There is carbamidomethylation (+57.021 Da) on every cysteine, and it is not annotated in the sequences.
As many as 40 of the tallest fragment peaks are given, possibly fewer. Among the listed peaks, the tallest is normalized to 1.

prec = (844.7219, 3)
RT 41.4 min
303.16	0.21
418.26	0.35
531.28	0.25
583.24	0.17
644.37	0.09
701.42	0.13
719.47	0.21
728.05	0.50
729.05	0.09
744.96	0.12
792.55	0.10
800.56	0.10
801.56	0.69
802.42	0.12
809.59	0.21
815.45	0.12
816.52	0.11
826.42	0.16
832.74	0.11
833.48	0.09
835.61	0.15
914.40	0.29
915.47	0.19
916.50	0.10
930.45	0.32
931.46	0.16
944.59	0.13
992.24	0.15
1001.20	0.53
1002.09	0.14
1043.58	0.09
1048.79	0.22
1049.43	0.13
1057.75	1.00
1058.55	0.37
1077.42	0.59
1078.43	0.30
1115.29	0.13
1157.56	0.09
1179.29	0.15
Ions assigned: 303.16 y2+ | 418.26 y3+ | 531.28 y4+ | 644.37 y5+ | 701.42 y6+ | 815.45 y7+ | 930.45 y8+ | 1043.58 y9+ | 1157.56 y10+ | 728.05 y13++ | 809.59 y14++ | 583.24 b5+ | 914.40 b8+ | 1077.42 b9+ | 744.96 b13++ | 801.56 b14++ | 944.59 b17++ | 1001.20 b18++ | 1057.75 b19++ | 1115.29 b20++ | 1179.29 b21++ | 800.56 y14-H2O++ | 792.55 b14-H2O++ | 915.47 b8+ isotope | 931.46 y8+ isotope | 1078.43 b9+ isotope
Hits:
1. HGEQMPSFYPAENLDNGLIDQR picked at isotope +1 | very likely, 90%
Mods: none
Formula: C109H163N31O37S
Calculated mass: 2530.1547 Da
Matched intensity: 77%
Precursor neutral mass: 2531.144 Da (M+1 peak)

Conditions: The sample: run type: standard; material: synthetic tryptic peptide pool. How were the spectra acquired? On Orbitrap Fusion ETD, using CID. Fragment tolerance: 0.5 m/z. Source: synthetic peptides.